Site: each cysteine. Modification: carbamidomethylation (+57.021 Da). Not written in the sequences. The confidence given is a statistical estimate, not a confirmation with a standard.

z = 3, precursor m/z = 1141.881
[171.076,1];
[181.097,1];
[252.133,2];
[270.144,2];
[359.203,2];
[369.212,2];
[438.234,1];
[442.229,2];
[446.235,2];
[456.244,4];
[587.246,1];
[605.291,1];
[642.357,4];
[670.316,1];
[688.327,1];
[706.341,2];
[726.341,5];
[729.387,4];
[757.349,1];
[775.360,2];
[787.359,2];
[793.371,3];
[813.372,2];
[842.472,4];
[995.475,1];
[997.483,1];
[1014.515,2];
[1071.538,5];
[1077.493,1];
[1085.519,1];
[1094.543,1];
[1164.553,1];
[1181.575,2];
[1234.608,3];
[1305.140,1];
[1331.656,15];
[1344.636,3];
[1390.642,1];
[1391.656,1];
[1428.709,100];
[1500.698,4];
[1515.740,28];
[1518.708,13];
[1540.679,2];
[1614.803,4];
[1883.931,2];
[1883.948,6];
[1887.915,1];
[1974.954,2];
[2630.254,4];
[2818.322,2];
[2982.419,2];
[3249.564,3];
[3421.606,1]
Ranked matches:
  SSPGLYTSPGQDSLQPTAVSPPYGGDISPVSPSR and a sodium ion in place of a proton (+21.982 Da), position not fixed by the fragments, probability 90%
Source protein: Synaptopodin (SYNPO, Q8N3V7)
Position in protein: 863-896
Matched peaks:
y3 359.203
y4 446.235
y6 642.357
y7 729.387
y8 842.472
y10 1014.515
y11 1071.538
y12 1234.608
y13 1331.656
y14 1428.709
y15 1515.740
y16 1614.803
y19 1883.948
y29 2982.419
b5 442.229
b6 605.291
b7 706.341
b8 793.371
b15 1540.679
b7-18 688.327
b8-18 775.360
int PTA-18 252.133
int PTA 270.144
int PTAV 369.212
int PTAVS 456.244
int PPYGGD 587.246

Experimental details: In terms of species, the sample is from Homo sapiens. Proteins were digested with trypsin. Acquired on Q Exactive.